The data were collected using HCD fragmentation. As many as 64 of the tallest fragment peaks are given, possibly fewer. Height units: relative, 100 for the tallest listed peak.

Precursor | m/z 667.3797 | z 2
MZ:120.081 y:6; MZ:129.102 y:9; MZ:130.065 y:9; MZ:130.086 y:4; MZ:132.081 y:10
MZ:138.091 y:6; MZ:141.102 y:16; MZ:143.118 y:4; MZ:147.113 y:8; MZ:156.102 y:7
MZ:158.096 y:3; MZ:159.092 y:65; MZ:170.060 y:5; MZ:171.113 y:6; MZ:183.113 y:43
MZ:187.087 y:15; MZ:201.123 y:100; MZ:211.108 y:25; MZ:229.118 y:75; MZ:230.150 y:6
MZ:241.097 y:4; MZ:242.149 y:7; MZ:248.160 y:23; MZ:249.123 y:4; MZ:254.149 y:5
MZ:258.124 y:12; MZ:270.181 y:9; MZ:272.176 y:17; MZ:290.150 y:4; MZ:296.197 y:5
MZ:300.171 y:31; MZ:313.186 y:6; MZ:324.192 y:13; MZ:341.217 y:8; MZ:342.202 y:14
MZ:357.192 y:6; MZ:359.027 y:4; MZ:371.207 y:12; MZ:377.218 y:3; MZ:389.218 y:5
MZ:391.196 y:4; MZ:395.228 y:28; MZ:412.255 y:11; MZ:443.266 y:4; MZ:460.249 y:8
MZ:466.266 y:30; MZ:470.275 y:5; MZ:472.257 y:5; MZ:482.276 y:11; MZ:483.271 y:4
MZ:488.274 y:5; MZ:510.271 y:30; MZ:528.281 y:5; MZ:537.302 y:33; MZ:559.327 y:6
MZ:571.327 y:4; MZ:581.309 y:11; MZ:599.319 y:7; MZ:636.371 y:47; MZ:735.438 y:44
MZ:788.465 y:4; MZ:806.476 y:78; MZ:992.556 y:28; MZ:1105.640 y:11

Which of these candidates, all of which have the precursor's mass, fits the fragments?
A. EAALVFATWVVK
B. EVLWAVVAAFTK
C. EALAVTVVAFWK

Best fit: B
Looking at matched b and y ions, we get 1 for A, 14 for B and 1 for C.

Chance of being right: 99%
Peak assignments: 201.123 is a2 | 806.476 is y8 | 229.118 is b2 | 159.092 is immonium W | 636.371 is y6 | 735.438 is y7 | 537.302 is y5 | 300.171 is int(LW) | 510.271 is b4-H2O | 466.266 is y4 | 992.556 is y9 | 395.228 is y3 | 211.108 is b2-H2O | 248.160 is y2 | 272.176 is int(LW-CO) | 342.202 is b3 | 324.192 is b3-H2O | 371.207 is int(LWA) | 258.124 is int(WA) | 581.309 is b5-H2O | 1105.640 is y10 | 129.102 is y1-H2O | 270.181 is int(AVV) | 147.113 is y1 | 341.217 is int(AVVA) | 242.149 is int(VAA) | 599.319 is b5 | 230.150 is y2-H2O | 120.081 is immonium F | 357.192 is int(WAV) | 171.113 is int(AV) | 528.281 is b4 | 470.275 is int(VLWA) | 389.218 is int(VAAF) | 391.196 is int(AAFT) | 788.465 is y8-H2O | 130.086 is y1-NH3 | 249.123 is int(FT) | 571.327 is a5 | 290.150 is int(AAF) | 143.118 is int(AV-CO) | 377.218 is y3-H2O